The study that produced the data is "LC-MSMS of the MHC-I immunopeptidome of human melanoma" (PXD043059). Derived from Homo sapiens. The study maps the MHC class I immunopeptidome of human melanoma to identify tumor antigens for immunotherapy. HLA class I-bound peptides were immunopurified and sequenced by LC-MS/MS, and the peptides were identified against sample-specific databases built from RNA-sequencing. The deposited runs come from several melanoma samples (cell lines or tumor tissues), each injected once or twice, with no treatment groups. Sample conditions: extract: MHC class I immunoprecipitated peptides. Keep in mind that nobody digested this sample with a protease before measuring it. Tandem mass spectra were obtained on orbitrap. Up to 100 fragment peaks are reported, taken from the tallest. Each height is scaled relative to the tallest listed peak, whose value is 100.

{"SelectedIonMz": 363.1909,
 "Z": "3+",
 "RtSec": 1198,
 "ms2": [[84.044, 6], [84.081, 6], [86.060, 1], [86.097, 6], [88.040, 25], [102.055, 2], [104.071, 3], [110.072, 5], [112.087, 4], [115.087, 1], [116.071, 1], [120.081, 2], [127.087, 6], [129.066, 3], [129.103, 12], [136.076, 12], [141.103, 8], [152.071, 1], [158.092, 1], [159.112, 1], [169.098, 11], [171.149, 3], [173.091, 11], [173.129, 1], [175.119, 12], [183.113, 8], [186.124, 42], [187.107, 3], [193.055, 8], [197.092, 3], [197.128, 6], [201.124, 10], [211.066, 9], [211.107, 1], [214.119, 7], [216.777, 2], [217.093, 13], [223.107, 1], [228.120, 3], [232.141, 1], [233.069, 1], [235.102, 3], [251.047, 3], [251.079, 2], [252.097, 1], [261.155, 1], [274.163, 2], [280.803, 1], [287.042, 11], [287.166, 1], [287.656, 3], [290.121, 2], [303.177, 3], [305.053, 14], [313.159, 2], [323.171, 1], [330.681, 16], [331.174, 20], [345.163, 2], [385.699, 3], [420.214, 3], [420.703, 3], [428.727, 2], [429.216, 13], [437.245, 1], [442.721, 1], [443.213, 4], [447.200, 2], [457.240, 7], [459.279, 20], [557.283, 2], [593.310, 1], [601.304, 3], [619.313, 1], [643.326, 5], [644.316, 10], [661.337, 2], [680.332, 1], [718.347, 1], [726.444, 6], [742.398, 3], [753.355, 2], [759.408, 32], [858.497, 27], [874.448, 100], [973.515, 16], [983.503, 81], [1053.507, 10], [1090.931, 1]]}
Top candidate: NVNVSDRAGR
Est. probability: 0.99
PTMs: none
Precursor mass error: -2.0 ppm
Matched intensity: 41%
Bonds covered: 8 of 9
Protein: Serine/threonine-protein phosphatase 6 regulatory ankyrin repeat subunit A (ANKRD28, O15084)
Organism: Homo sapiens
Observed mass: 1086.551 Da
Order not fixed by the main ion series: N3-V4
Fragment matches:
874.448,y8
186.124,a2
88.040,D immonium
331.174,y6^2+
459.279,y4
973.515,y9
429.216,y8-NH3^2+
175.119,y1
644.316,y6-NH3
214.119,b2
643.326,y6-H2O
112.087,R-NH3 immonium
742.398,y7-H2O
287.656,y5^2+
303.177,y3
197.092,b2-NH3
557.283,y5-NH3
661.337,y6
428.727,y8-H2O^2+
232.141,y2
158.092,y1-NH3